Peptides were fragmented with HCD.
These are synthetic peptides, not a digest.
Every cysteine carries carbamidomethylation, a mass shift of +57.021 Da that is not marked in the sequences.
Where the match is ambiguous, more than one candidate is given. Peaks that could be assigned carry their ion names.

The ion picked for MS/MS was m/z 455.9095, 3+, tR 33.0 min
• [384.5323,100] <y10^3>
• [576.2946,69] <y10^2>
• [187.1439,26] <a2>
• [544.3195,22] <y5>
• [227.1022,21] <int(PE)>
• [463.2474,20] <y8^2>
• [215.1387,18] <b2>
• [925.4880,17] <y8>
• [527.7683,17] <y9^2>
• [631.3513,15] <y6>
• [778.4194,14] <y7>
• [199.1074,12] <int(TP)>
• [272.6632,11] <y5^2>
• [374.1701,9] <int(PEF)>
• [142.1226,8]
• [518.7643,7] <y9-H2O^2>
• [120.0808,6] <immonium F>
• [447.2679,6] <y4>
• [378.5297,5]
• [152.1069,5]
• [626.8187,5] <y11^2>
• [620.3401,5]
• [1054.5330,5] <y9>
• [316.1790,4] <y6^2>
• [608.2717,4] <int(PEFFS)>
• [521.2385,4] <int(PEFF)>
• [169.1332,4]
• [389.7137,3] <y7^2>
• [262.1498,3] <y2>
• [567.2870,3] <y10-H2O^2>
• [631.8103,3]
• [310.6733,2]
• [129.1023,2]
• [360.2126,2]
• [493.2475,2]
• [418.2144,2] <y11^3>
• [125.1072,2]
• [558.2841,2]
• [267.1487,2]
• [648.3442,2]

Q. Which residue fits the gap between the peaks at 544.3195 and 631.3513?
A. The separation is 87.0318, consistent with serine (S) at residue mass 87.0320.

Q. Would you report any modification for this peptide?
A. No, none.

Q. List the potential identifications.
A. LTPEFFSPGKSR
Confidence: 99%